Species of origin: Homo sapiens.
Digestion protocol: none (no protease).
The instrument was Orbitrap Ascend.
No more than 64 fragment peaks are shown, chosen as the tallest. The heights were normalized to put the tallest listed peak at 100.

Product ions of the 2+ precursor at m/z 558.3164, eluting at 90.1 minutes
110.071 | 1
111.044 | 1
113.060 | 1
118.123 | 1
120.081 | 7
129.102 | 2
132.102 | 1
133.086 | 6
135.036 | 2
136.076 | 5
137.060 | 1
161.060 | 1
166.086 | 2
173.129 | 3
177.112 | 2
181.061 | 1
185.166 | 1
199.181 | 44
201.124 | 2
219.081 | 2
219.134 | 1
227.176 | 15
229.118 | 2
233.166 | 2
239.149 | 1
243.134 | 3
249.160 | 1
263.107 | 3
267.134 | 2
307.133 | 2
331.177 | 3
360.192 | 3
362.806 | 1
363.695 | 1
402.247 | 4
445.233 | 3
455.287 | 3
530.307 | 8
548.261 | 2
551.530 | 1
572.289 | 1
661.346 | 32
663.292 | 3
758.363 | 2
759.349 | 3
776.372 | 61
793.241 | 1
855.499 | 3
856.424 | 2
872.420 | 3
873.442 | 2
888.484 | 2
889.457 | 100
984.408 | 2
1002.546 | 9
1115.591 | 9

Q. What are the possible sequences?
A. LLLDMQNRL 99%

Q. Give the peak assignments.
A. [(132.102, "y1"), (199.181, "a2"), (201.124, "int LD-CO"), (227.176, "b2"), (229.118, "int LD"), (331.177, "y5^2"), (402.247, "y3"), (445.233, "y7^2"), (455.287, "b4"), (530.307, "y4"), (661.346, "y5"), (758.363, "y6-H2O"), (759.349, "y6-NH3"), (776.372, "y6"), (889.457, "y7"), (1002.546, "y8")]

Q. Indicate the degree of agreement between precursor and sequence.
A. Expected m/z 558.3157; deviation +1.2 ppm.